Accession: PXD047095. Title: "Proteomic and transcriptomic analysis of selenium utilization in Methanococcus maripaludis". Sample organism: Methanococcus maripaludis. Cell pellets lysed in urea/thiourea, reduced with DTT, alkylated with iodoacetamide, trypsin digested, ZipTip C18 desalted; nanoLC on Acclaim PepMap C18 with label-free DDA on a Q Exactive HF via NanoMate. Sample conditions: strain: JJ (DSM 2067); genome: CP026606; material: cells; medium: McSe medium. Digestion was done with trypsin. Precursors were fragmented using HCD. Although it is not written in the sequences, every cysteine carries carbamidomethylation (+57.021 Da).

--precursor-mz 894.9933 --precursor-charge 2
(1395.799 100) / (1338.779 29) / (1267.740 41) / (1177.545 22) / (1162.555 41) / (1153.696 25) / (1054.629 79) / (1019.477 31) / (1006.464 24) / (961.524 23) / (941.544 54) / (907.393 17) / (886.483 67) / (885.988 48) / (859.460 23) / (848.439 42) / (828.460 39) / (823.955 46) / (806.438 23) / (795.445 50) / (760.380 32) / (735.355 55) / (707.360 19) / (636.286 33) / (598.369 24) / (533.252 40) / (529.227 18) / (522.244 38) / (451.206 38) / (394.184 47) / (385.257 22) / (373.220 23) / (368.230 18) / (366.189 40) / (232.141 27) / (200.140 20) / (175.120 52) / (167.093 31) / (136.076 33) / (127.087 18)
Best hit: no peptide assigned
Observed mass: 1787.972 Da